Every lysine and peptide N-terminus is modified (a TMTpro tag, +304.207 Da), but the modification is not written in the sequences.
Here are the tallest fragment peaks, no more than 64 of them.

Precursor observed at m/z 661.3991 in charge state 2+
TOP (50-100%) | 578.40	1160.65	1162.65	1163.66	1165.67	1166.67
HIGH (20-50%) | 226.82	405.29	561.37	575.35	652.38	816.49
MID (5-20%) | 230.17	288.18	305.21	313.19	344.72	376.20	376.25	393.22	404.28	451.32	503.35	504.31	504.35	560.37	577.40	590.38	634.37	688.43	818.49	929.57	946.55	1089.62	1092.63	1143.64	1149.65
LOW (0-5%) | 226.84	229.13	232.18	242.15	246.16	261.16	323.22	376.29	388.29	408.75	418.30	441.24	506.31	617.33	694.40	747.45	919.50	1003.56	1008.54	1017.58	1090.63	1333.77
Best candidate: AQALQLFAR [secure]
Modifications: only the fixed ones
Chemical formula: C54[13C]7H101N15[15N]2O15
Calculated monoisotopic mass: 1320.7839 Da
Error: -0.2 ppm
Share of listed intensity explained: 19%
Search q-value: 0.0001
Organism: Bdellovibrio bacteriovorus
Observed mass: 1320.784 Da
Residues the ladder does not order: A8-R9
Ions assigned:
b3	575.35
b5	816.49
b4	688.43
y8	946.55
b1	376.25
intact tag	305.21
y7	818.49
b2	504.31
b6	929.57
y3-NH3	376.20
y3	393.22
y5	634.37
y2	246.16
y4	506.31
y2-NH3	229.13
y5-NH3	617.33
y6	747.45

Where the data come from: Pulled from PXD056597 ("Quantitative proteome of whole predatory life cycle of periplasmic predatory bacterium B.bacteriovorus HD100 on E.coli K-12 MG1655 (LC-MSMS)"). Derived from Bdellovibrio bacteriovorus HD100. Conditions of this sample: strain: HD100 and K-12 MG1655; material: cell pellet; genotype: wild type; medium: Ca/HEPES buffer. Proteins were proteolysed with trypsin. Tandem mass spectra were obtained on Orbitrap Fusion Lumos.